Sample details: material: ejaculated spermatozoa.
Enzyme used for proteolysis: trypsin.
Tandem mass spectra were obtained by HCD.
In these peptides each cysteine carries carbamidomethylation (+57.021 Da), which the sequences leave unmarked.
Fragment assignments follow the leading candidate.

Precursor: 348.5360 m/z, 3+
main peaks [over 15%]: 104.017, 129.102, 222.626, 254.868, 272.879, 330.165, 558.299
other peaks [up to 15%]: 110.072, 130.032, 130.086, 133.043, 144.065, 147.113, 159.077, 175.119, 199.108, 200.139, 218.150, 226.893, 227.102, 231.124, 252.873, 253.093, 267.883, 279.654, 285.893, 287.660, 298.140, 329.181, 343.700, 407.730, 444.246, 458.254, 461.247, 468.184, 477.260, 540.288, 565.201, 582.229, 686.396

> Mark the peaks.
175.12 (y1+ +R); 461.25 (y4+ +SQA); 231.12 (y4++); 558.30 (y5+ +P); 279.65 (y5++); 686.40 (y6+ +K); 343.70 (y6++); 407.73 (y8++ +GA); 458.25 (y9++ +T); 540.29 (y5-H2O+)

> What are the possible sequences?
KTGAKPSQAR
Match probability: 0.99

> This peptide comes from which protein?
Protein PROCA1 (PROCA1, Q8NCQ7), residues 339 to 348.

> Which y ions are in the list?
y1, y4, y5, y6, y8 and y9.

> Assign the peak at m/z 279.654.
The peak at m/z 279.654 belongs to y5++, i.e. the last 5 residues (PSQAR), charge 2+.